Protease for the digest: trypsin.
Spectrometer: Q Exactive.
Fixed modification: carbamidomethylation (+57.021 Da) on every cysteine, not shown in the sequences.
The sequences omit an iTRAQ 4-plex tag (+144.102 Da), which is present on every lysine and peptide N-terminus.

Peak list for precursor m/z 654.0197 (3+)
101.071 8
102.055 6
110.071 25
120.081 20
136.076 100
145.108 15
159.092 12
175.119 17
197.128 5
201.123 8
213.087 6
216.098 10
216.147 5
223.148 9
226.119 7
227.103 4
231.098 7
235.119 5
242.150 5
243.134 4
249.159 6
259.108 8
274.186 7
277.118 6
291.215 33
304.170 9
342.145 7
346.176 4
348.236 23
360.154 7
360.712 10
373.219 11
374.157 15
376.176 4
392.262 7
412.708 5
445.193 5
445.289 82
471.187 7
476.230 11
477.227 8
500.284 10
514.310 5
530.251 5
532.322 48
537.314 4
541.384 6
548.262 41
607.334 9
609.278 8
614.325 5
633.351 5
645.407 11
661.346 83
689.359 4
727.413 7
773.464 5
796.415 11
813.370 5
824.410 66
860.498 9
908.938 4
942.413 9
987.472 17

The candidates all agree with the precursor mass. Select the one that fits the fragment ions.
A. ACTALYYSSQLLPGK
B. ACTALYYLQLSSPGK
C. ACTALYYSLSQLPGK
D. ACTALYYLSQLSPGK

The answer is D, ACTALYYLSQLSPGK. Matching b and y ions: 11 for A, 13 for B, 12 for C and 15 for D.

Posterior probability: 99%
Assignments: Q immonium 101.07, Y immonium 136.08, cleaved tag 145.11, internal LS 201.12, internal SQ 216.10, b1 216.15, y3 2+ 223.15, internal QL 242.15, y1-NH3 274.19, y1 291.22, y2 348.24, b2 376.18, y3 445.29, b3 477.23, y4-H2O 514.31, b4-H2O 530.25, y4 532.32, b4 548.26, a5 633.35, y5 645.41, b5 661.35, y6 773.46, a6 796.42, b6 824.41, y7 860.50, b7 987.47